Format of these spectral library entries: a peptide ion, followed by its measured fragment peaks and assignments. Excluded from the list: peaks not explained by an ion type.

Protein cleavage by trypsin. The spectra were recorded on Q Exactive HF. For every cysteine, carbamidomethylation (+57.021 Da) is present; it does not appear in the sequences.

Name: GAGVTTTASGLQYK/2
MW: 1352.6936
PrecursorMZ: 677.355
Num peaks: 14
129.103 100 y1-H2O
145.098 15 internal TA-CO
147.113 10 y1
173.092 12 internal TA
186.088 50 b3
257.160 63 a4
285.155 14 b4
310.177 13 y2
421.209 12 y3-NH3
695.371 34 y6
766.407 43 y7
867.455 43 y8
968.506 41 y9
1069.550 88 y10
How sure: 99%

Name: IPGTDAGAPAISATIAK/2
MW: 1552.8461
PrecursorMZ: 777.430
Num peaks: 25
129.103 23 y1-H2O
130.087 5 y1-NH3
147.114 14 y1
155.082 15 internal PG
183.150 19 a2
211.144 6 b2
218.150 26 y2
256.129 23 internal PGT
371.156 56 internal PGTD
432.284 5 y4
442.192 9 internal PGTDA
590.352 19 y6
655.346 5 a8
683.333 19 b8
711.883 27 y16-H2O 2+
720.888 80 y16 2+
851.424 17 b10
871.525 100 y9
942.554 7 y10
964.521 16 b11
999.585 42 y11
1070.628 29 y12
1185.636 20 y13
1205.616 8 b14-H2O
1343.723 31 y15
How sure: 99%

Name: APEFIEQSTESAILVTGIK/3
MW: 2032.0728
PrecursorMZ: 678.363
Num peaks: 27
141.102 7 a2
147.113 21 y1
169.097 15 b2
227.102 17 internal PE
272.160 11 internal SAI
298.141 11 b3
317.219 23 y3
374.170 25 internal PEF
417.214 7 a4
418.267 60 y4
445.210 23 b4
487.255 14 internal PEFI
517.334 69 y5
530.295 18 a5
558.295 41 b5
616.296 13 internal PEFIE
630.418 100 y6
687.335 30 b6
743.503 81 y7
814.538 33 y8
815.388 26 b7
884.415 15 b8-H2O
901.572 61 y9
985.462 13 b9-H2O
1030.616 25 y10
1131.653 6 y11
1201.534 15 b11-H2O
How sure: 99%